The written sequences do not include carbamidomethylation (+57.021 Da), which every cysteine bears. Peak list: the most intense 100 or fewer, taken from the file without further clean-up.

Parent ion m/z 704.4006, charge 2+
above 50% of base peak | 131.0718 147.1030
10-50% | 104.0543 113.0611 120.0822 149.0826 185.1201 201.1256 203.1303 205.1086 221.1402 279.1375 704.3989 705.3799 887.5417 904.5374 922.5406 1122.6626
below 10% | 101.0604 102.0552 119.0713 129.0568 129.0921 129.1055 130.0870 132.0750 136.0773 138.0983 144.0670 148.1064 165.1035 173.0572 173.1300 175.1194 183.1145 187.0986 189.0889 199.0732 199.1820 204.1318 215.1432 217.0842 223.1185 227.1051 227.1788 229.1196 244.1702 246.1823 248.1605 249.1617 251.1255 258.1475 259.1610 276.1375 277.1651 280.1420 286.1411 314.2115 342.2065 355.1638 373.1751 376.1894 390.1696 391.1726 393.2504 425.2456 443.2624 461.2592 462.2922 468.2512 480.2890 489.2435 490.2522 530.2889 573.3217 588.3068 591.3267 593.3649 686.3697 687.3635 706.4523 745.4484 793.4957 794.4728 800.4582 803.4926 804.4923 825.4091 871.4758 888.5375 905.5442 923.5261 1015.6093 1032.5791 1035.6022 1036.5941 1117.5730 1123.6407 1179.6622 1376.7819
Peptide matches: {"DGLSLESLLSFVK": "99%"}
Mods: none
Theoretical neutral mass: 1406.7657 Da
Mass error: +14.9 ppm
Matched intensity: 21%
Bond coverage: 10 of 12
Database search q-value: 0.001
Protein: Nardilysin (NRDC, O43847)
Protein positions: 837-849
Organism: Homo sapiens
Stretches of unproven order: D1-G2, V12-K13
Peak assignments: 246.1823 y2, 393.2504 y3, 480.2890 y4, 593.3649 y5, 706.4523 y6, 793.4957 y7, 922.5406 y8, 1035.6022 y9, 1122.6626 y10, 173.0572 b2, 286.1411 b3, 373.1751 b4, 130.0870 y1-NH3, 904.5374 y8-H2O, 355.1638 b4-H2O, 468.2512 b5-H2O, 258.1475 a3, 704.3989 p++, 102.0552 immonium E, 120.0822 immonium F, 905.5442 y8-H2O isotope

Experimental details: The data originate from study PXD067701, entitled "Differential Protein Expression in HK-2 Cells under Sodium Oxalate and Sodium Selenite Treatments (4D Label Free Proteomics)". Sample organism: Homo sapiens. Sample conditions: strain: HK-2; material: cells. Enzyme used for proteolysis: trypsin. Spectra from Q Exactive, fragmentation method HCD.